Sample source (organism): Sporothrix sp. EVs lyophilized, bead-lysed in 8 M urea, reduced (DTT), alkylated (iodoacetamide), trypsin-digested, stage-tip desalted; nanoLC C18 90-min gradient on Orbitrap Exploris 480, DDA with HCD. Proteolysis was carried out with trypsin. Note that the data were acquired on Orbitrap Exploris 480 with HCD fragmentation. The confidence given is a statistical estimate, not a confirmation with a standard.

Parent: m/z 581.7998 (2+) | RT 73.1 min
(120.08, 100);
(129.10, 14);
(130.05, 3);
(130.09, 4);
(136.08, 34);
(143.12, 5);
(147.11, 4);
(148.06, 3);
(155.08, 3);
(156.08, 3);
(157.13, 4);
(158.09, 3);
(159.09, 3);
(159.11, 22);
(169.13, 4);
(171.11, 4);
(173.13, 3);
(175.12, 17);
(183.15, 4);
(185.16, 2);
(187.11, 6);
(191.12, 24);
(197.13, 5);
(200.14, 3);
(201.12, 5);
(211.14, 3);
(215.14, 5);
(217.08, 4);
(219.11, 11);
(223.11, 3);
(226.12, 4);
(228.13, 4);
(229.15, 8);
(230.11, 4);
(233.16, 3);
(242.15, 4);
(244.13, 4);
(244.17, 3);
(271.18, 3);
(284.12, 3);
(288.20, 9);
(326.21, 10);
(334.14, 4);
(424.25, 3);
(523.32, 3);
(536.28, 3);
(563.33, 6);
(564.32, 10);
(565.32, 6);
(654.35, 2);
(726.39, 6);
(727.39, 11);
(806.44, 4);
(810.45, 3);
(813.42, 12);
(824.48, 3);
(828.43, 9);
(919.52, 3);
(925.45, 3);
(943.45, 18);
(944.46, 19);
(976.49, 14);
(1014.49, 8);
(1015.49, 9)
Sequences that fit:
#1 SVYSYFIQR [95%]
Elemental formula: C55H79N13O15
Monoisotopic mass: 1161.5819 Da
Matched intensity: 43%
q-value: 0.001
Measured neutral mass: 1161.585 Da
Order not fixed by the main ion series: S1-V2, F6-Q8
Assigned peaks: immonium F at 120.08, immonium Y at 136.08, y1-NH3 at 158.09, a2 at 159.11, y1 at 175.12, b2 at 187.11, internal IQ at 242.15, y4 at 563.33, y5 at 726.39, y6 at 813.42, y7 at 976.49